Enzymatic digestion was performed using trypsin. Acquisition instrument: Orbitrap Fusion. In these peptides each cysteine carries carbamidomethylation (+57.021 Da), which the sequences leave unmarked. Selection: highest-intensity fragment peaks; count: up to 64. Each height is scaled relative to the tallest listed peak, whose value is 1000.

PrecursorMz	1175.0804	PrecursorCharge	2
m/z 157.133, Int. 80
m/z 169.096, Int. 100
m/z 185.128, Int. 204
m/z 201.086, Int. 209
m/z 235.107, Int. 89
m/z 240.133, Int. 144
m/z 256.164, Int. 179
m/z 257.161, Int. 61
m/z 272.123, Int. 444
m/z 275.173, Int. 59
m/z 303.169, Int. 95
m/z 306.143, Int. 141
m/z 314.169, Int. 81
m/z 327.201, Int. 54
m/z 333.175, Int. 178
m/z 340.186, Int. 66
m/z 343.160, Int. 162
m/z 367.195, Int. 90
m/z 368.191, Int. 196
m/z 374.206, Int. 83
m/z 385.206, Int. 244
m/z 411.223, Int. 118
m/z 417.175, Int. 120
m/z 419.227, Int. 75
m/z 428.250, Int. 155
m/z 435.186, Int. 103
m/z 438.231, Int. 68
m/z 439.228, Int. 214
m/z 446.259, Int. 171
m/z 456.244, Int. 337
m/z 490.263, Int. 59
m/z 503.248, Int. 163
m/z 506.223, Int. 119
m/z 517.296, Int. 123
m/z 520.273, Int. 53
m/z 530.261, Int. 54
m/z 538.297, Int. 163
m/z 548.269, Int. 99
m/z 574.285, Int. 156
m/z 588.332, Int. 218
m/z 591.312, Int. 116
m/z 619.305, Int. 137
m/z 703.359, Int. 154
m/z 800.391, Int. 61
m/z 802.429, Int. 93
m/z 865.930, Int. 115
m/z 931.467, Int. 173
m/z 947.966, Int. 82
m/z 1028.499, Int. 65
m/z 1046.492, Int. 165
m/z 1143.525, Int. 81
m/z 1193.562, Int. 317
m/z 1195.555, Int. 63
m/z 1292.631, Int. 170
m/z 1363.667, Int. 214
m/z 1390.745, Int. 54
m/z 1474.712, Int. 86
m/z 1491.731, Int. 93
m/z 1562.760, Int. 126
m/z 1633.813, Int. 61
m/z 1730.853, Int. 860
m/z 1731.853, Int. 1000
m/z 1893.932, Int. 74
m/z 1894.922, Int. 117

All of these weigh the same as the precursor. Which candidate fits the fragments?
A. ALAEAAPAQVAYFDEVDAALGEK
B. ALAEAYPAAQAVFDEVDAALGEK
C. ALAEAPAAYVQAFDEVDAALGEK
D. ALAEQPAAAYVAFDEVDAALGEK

(B)

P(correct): 0.99
Peak labels:
157.133	a2
169.096	int(PA)
185.128	b2
201.086	int(AE)
235.107	int(AY)
240.133	int(PAA)
256.164	b3
272.123	int(AEA)
314.169	int(LAE)
333.175	y3
367.195	b4-H2O
368.191	int(PAAQ)
385.206	b4
428.250	y4-H2O
435.186	int(AEAY)
438.231	b5-H2O
439.228	int(PAAQA)
446.259	y4
456.244	b5
517.296	y5
538.297	int(PAAQAV)
588.332	y6
591.312	a6
619.305	b6
703.359	y7
802.429	y8
865.930	y17²⁺
931.467	y9
1046.492	y10
1193.562	y11
1292.631	y12
1363.667	y13
1474.712	y14-NH3
1491.731	y14
1562.760	y15
1633.813	y16
1730.853	y17
1731.853	y17 isotope